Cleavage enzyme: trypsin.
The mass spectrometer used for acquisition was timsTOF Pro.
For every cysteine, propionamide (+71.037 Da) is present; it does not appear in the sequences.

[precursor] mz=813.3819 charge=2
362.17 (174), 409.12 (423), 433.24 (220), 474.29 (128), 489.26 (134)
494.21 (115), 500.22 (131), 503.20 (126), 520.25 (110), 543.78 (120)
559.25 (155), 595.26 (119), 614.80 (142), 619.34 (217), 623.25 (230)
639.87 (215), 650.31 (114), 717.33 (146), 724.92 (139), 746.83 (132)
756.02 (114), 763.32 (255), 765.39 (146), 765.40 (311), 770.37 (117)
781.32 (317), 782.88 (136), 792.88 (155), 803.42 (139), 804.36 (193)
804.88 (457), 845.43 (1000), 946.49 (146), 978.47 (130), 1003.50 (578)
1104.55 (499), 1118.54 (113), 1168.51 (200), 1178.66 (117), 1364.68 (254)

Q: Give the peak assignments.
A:
433.24 y4
619.34 y6 +SV
845.43 y8 +PE
946.49 y9 +T
1003.50 y10 +G
1104.55 y11 +T
1364.68 y13 +M(+15.99)L
409.12 b3 +SCM(+15.99)
623.25 b5 +LT
781.32 b7 +GT
543.78 y11-H2O²⁺
763.32 b7-H2O
595.26 a5
804.36 precursor-H2O²⁺
804.88 precursor-NH3²⁺
362.17 int M(+15.99)LT

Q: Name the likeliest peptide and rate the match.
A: SCM(+15.99)LTGTPESVQSAK (99%)